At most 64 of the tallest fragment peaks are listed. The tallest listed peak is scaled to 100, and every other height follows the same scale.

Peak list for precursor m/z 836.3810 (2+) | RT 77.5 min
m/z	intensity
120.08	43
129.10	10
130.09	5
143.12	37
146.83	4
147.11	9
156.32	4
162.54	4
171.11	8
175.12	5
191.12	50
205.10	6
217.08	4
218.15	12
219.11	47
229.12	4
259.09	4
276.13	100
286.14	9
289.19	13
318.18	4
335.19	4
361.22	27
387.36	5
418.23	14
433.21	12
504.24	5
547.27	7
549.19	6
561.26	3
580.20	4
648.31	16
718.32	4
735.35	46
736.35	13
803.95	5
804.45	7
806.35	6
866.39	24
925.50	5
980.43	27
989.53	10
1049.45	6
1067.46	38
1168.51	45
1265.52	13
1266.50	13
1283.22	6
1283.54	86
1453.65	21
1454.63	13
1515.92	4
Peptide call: AFGIDTSNMSTEEAAK (99%)
Calculated mass: 1670.7458 Da
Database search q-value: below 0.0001
Taxon: Bacillus atrophaeus
Measured neutral mass: 1670.747 Da
Stretches of unproven order: A1-F2
Fragment ions: 147.11 = y(1) | 218.15 = y(2) | 289.19 = y(3) | 418.23 = y(4) | 547.27 = y(5) | 648.31 = y(6) | 735.35 = y(7) | 866.39 = y(8) | 980.43 = y(9) | 1067.46 = y(10) | 1168.51 = y(11) | 1283.54 = y(12) | 1453.65 = y(14) | 219.11 = b(2) | 276.13 = b(3) | 504.24 = b(5) | 129.10 = y(1)-H2O | 130.09 = y(1)-NH3 | 718.32 = y(7)-NH3 | 1049.45 = y(10)-H2O | 1265.52 = y(12)-H2O | 1266.50 = y(12)-NH3 | 191.12 = a(2) | 143.12 = internal GI-CO | 171.11 = internal GI | 205.10 = internal FG | 217.08 = internal DT | 229.12 = internal ID | 259.09 = internal EE | 286.14 = internal GID | 318.18 = internal FGI | 433.21 = internal FGID | 120.08 = F immonium

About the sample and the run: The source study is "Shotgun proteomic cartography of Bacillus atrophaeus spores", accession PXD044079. The origin of the sample is Bacillus atrophaeus ATCC 9372. Protease: trypsin. Source instrument: Q Exactive HF.